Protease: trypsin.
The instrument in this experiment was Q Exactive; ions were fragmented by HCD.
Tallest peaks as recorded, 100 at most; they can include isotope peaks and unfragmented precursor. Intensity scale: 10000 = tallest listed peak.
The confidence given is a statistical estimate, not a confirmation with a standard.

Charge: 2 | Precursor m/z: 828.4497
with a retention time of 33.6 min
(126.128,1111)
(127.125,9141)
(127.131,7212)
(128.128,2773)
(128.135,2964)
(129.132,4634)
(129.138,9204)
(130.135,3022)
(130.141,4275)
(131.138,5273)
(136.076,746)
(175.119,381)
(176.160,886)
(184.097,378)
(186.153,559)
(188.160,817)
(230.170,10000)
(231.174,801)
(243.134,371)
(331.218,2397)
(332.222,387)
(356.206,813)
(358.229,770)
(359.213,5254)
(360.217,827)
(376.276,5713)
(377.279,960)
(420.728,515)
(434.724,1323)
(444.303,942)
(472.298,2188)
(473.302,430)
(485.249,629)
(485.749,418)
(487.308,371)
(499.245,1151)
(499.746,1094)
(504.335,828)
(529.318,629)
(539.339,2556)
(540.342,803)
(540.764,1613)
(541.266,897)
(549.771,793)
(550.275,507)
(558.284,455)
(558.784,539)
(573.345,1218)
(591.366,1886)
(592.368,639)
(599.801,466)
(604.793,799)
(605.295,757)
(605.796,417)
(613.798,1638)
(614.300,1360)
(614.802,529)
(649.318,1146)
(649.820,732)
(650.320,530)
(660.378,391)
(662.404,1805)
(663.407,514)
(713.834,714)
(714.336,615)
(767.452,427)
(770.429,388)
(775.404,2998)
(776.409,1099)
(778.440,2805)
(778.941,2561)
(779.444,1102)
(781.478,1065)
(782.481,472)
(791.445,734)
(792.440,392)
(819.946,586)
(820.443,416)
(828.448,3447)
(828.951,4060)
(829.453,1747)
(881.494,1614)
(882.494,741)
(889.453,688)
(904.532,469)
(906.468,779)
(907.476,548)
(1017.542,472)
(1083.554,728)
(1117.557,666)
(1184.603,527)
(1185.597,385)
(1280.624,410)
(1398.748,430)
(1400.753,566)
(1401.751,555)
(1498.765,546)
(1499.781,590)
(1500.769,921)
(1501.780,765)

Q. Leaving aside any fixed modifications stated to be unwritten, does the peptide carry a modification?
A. Yes. Reportable: a TMT 6/10/11-plex tag on the N-terminus, succinylation on K7 and a TMT 6/10/11-plex tag on K9.

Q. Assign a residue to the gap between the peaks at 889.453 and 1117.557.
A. The difference is 228.104, which corresponds to lysine (K) with succinylation, residue mass 228.111.

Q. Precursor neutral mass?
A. The value is 1654.885 Da, the product of (m/z − 1.00728) and 2.

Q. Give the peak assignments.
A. y1+ +K(tmt) 376.276, y2+ +Y 539.339, y3+ +K(succ) 767.452, y4+ +N 881.494, y6+ +SD 1083.554, y7+ +T 1184.603, b1+ +(tmt)-E 359.213, b2+ +L 472.298, b3+ +T 573.345, b4+ +S 660.378, b5+ +D 775.404, b6+ +N 889.453, b7+ +K(succ) 1117.557, b8+ +Y 1280.624, a1+ 331.218, a2+ 444.303, prec++ 828.448, Y immonium 136.076, whole tag 230.170, tag reporter 126.128, tag reporter 127.125, tag reporter 127.131, tag reporter 128.128, tag reporter 128.135, tag reporter 129.132, tag reporter 129.138, tag reporter 130.135, tag reporter 130.141, tag reporter 131.138, whole tag M+1 231.174, a1+ M+1 332.222, b1+ M+1 360.217, y1+ M+1 377.279, b2+ M+1 473.302, y2+ M+1 540.342, b5+ M+1 776.409, prec++ M+1 828.951, prec++ M+2 829.453, y4+ M+1 882.494, y7+ M+1 1185.597

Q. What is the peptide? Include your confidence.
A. (tmt)-ELTSDNK(succ)YK(tmt), probable

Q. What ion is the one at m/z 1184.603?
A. The ion observed at m/z 1184.603 is y7+. It represents the last 7 residues (TSDNKYK), charge 1+.